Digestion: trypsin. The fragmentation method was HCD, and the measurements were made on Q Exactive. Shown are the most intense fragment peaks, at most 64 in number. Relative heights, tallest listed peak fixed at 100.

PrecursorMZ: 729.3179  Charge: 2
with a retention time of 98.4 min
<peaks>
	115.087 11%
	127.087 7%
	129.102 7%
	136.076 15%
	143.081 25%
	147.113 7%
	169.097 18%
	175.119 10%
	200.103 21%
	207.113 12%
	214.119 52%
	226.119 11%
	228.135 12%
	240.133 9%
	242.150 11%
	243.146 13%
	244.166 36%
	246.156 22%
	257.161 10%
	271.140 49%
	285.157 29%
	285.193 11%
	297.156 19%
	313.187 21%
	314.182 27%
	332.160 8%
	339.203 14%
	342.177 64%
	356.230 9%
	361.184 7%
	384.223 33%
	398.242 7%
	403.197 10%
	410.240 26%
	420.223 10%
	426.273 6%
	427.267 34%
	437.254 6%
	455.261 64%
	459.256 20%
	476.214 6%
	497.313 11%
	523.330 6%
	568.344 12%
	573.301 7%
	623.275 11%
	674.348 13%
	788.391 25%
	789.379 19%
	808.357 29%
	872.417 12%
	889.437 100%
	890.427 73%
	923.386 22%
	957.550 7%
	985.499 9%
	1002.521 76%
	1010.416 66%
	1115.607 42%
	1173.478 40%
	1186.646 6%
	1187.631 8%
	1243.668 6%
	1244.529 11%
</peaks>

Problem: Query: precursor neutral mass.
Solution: 1456.621 Da, the result of (m/z minus 1.00728) times 2.

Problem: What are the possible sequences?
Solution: GGVAYSDGQFDDAR, probability 99%

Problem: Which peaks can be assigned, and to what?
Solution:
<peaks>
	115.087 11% ?
	127.087 7% ?
	129.102 7% ?
	136.076 15% imm(Y)
	143.081 25% ?
	147.113 7% ?
	169.097 18% ?
	175.119 10% y1
	200.103 21% ?
	207.113 12% ?
	214.119 52% b3
	226.119 11% ?
	228.135 12% internal-GVA
	240.133 9% ?
	242.150 11% ?
	243.146 13% ?
	244.166 36% ?
	246.156 22% y2
	257.161 10% a4
	271.140 49% ?
	285.157 29% b4
	285.193 11% ?
	297.156 19% ?
	313.187 21% ?
	314.182 27% ?
	332.160 8% ?
	339.203 14% ?
	342.177 64% ?
	356.230 9% ?
	361.184 7% y3
	384.223 33% ?
	398.242 7% ?
	403.197 10% ?
	410.240 26% ?
	420.223 10% ?
	426.273 6% ?
	427.267 34% ?
	437.254 6% ?
	455.261 64% ?
	459.256 20% ?
	476.214 6% y4
	497.313 11% ?
	523.330 6% ?
	568.344 12% ?
	573.301 7% ?
	623.275 11% y5
	674.348 13% ?
	788.391 25% ?
	789.379 19% ?
	808.357 29% y7
	872.417 12% ?
	889.437 100% ?
	890.427 73% ?
	923.386 22% y8
	957.550 7% ?
	985.499 9% ?
	1002.521 76% ?
	1010.416 66% y9
	1115.607 42% ?
	1173.478 40% y10
	1186.646 6% ?
	1187.631 8% ?
	1243.668 6% ?
	1244.529 11% y11
</peaks>
Likely also present: AAAGALITNTNSQPK (2+, m/z 728.89): 143.081 b2, 147.113 y1, 244.166 y2, 271.140 b4, 342.177 b5, 455.261 b6, 459.256 y4, 568.344 b7, 573.301 y5, 674.348 y6, 788.391 y7, 889.437 y8, 1002.521 y9, 1115.607 y10, 1186.646 y11, 1243.668 y12